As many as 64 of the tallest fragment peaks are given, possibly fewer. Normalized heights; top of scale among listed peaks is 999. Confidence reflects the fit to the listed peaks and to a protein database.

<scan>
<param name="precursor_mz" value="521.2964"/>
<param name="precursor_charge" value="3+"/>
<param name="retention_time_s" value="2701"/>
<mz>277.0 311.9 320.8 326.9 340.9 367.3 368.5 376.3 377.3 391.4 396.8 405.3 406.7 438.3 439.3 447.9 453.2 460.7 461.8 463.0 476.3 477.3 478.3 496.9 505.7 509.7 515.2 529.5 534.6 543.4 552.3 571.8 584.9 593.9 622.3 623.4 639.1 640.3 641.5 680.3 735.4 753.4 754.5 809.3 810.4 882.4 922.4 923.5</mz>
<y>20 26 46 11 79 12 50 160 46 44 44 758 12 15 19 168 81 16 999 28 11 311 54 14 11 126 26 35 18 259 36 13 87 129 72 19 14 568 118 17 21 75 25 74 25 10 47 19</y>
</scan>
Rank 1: (+229.16)-HANQEIYTK(+229.16) 0.99
Mods: a TMT 6/10/11-plex tag on the N-terminus and a TMT 6/10/11-plex tag on K9; Formula: C64[13C]8H114N16[15N]2O20; Monoisotopic mass: 1560.8666 Da; Precursor mass error: +0.5 ppm; Cleavages seen: 6 of 8; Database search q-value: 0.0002; Observed mass: 1560.867 Da; Order not shown by the fragments: H1-N3
Marked peaks:
| m/z | ion |
|---|---|
| 320.8 | y3^2+ |
| 340.9 | b4^2+ |
| 376.3 | y1 |
| 405.3 | b5^2+ |
| 453.2 | b6-17^2+ or b6-18^2+ |
| 461.8 | b6^2+ |
| 477.3 | y2 |
| 478.3 | y2 13C |
| 543.4 | b7^2+ |
| 552.3 | b3 |
| 584.9 | b8-18^2+ |
| 593.9 | b8^2+ |
| 622.3 | y3-18 |
| 623.4 | y3-18 13C |
| 640.3 | y3 |
| 641.5 | y3 13C |
| 680.3 | b4 |
| 735.4 | y4-18 |
| 753.4 | y4 |
| 754.5 | y4 13C |
| 809.3 | b5 |
| 810.4 | b5 13C |
| 882.4 | y5 |
| 922.4 | b6 |
| 923.5 | b6 13C |

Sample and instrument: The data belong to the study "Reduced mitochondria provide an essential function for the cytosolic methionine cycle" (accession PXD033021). This sample is of Paratrimastix pyriformis origin. Conditions of this sample: material: cells; tmt channels: differential centrifugation subcellular fractions (LOPIT). Proteolysis was carried out with trypsin. How were the spectra acquired? On Orbitrap Fusion, using CID. Expect fragment mass errors of up to 0.5 m/z.